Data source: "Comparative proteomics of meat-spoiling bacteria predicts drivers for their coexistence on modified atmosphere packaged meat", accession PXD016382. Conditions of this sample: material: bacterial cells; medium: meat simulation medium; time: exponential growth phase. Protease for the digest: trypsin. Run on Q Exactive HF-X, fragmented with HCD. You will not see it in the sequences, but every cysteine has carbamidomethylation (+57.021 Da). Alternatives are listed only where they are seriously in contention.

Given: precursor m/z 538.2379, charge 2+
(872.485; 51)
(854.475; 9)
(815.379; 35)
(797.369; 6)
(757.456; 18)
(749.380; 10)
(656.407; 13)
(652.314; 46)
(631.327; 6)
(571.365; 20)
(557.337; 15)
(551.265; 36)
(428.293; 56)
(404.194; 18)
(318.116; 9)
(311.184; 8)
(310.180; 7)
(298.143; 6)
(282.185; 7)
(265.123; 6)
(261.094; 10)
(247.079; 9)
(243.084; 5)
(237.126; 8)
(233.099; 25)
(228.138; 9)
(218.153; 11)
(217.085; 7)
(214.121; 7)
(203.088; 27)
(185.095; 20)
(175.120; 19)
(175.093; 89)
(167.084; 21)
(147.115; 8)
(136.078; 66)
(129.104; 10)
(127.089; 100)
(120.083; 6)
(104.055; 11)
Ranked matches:
1) EMYTFNDR	0.99
Calculated monoisotopic mass: 1074.4440 Da
Share of listed intensity explained: 33%
Cleavages seen: 5 of 7
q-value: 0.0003
Order taken from the database: E1-M2, N6-D7
Fragment annotation: y1 +R = 175.120, y3 +ND = 404.194, y4 +F = 551.265, y5 +T = 652.314, y6 +Y = 815.379, b2 +EM = 261.094, y6-H2O = 797.369, b2-H2O = 243.084, a2 = 233.099, imm. M = 104.055, imm. F = 120.083, imm. Y = 136.078
Looks chimeric with: AMDTVEPLAK, charge 2, m/z 537.79; its peaks: y1 = 147.115, b2 = 203.088, y2 = 218.153, b3 = 318.116, y4 = 428.293, y5 = 557.337, y6 = 656.407, y7 = 757.456, y8 = 872.485